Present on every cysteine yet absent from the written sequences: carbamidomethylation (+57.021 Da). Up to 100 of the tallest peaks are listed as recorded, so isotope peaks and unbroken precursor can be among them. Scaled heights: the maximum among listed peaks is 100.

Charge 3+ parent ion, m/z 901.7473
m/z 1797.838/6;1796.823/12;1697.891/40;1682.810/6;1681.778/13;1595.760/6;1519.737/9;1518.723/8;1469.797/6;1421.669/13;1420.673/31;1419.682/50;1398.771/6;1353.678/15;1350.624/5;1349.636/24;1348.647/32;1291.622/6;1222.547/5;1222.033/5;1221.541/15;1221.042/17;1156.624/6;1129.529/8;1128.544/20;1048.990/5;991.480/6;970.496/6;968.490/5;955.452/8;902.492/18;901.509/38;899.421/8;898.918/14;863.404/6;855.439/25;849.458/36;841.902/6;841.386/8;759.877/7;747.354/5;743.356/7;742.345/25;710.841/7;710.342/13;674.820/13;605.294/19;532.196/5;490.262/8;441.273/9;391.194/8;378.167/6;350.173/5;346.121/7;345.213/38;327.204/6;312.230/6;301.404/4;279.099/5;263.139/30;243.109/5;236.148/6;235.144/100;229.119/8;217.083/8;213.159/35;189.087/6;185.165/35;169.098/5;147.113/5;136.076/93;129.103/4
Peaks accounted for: y3 = 391.194 | y4 = 490.262 | y5 = 605.294 | y6 = 742.345 | y7 = 855.439 | y9 = 1128.544 | y10 = 1291.622 | y11 = 1348.647 | y11++ = 674.820 | y12 = 1419.682 | y12++ = 710.342 | y13 = 1518.723 | y13++ = 759.877 | y14 = 1681.778 | y15 = 1796.823 | y15++ = 898.918 | y16++ = 955.452 | y21++ = 1221.042 | b2 = 263.139 | b3 = 350.173 | a2 = 235.144 | internal SE-CO = 189.087 | internal SE = 217.083 | internal LD = 229.119 | internal DY = 279.099 | internal DYV = 378.167 | imm(Y) = 136.076 | a2 iso1 = 236.148 | y12++ iso1 = 710.841 | y15++ iso1 = 899.421 | y21++ iso1 = 1221.541 | y21++ iso2 = 1222.033 | y12 iso1 = 1420.673 | y12 iso2 = 1421.669 | y13 iso1 = 1519.737 | y15 iso1 = 1797.838
Potential peptides:
1. YVSEEDALDYVAGYCIIHDVSER - 99%
Modifications: only the fixed ones
Bonds covered: 15 of 22
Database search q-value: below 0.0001
Observed mass: 2702.220 Da
Order taken from the database: Y1-V2, E4-A7, C15-I16, S21-R23

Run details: Species of origin: Brucella abortus. Experimental condition: strain: 104-M; material: cells. The digest was prepared with trypsin. Source instrument: Q Exactive.